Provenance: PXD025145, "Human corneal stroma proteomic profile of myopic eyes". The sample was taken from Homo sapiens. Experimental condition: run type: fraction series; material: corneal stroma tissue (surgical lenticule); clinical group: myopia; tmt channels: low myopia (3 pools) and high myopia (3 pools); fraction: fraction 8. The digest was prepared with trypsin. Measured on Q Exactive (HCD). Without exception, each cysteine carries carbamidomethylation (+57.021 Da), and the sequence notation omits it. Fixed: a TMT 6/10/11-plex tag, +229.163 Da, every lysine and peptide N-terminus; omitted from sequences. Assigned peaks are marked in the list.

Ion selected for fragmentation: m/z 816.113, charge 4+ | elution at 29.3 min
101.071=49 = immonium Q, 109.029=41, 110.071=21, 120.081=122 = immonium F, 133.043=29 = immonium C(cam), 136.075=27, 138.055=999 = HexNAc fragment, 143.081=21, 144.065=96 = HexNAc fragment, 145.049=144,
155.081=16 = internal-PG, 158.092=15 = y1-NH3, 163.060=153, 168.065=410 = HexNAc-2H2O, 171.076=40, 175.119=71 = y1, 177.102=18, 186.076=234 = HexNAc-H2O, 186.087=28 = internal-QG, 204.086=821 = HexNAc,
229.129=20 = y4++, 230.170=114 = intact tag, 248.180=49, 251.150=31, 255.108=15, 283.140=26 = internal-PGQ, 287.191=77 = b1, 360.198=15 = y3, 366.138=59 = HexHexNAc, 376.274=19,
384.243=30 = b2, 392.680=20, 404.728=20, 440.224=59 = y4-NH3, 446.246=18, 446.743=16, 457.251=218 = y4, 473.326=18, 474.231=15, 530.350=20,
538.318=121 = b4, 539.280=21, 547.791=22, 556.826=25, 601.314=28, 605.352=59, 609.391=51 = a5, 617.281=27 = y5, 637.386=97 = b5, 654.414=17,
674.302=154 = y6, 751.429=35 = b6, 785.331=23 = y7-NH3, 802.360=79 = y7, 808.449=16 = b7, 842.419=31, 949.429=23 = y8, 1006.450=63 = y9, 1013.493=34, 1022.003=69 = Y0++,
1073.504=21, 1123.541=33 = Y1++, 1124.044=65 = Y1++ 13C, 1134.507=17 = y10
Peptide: GPPGVN(HexNAc2Hex5)GTQGFQGCPGQR isolated at M+2, 90%
Chemical formula: C129[13C]4H212N29[15N]O62S
Bond coverage: 15 of 17
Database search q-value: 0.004
Organism: Homo sapiens
Residues the ladder does not order: P3-G4, G16-Q17